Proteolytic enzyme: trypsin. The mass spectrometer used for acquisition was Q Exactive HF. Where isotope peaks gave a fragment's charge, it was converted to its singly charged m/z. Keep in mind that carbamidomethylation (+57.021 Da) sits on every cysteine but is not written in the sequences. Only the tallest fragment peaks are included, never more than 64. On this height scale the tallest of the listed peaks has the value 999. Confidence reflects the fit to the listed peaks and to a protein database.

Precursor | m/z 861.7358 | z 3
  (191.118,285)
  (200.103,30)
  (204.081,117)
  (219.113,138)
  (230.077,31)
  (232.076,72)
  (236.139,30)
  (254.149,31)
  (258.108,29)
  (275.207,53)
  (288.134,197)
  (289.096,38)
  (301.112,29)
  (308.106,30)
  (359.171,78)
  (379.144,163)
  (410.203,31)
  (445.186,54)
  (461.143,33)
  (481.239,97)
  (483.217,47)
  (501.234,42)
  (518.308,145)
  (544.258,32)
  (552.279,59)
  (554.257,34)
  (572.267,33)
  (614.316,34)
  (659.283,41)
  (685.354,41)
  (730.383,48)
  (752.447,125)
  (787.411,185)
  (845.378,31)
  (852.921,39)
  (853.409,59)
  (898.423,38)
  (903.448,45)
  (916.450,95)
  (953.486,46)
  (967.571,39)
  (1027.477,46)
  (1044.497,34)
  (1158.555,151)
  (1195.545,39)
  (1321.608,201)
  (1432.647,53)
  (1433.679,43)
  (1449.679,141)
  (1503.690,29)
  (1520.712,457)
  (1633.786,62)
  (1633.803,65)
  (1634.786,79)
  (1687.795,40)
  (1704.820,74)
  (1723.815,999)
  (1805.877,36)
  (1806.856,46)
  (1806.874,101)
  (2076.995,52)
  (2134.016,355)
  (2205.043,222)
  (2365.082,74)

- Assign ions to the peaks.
  275.207 is y(2) +KK, 518.308 is y(4) +GW, 730.383 is y(6) +PD, 787.411 is y(7) +G, 916.450 is y(8) +E, 1044.497 is y(9) +Q, 1158.555 is y(10) +N, 1321.608 is y(11) +Y, 1449.679 is y(12) +Q, 1520.712 is y(13) +A, 1633.803 is y(14) +L, 1704.820 is y(15) +A, 852.921 is y(15)^2+, 1805.877 is y(16) +T, 903.448 is y(16)^2+, 2076.995 is y(19) +GDV, 2134.016 is y(20) +G, 2205.043 is y(21) +A, 2365.082 is y(22) +C, 219.113 is b(2) +AF, 379.144 is b(3) +C, 1027.477 is y(9)-17, 1432.647 is y(12)-17, 1503.690 is y(13)-17, 1687.795 is y(15)-17, 191.118 is a(2), 200.103 is int AQ, 204.081 is int CA-28, 230.077 is int GGD, 232.076 is int CA, 258.108 is int QE, 289.096 is int CAG, 301.112 is int AGGD, 308.106 is int FC

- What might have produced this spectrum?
  1. AFCAGGDVTALAQYNQEGPDGWKK - firm, 99%

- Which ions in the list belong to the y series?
  y2, y4, y6, y7, y8, y9, y10, y11, y12, y13, y14, y15, y16, y19, y20, y21 and y22.

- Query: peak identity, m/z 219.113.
  The signal at m/z 219.113 corresponds to b(2), namely the first 2 residues (AF), charge 1+.

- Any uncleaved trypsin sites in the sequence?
  1, on the C-terminal side of K23.

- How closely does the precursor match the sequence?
  Using the theoretical m/z of 861.7359, one obtains an error of -0.2 ppm.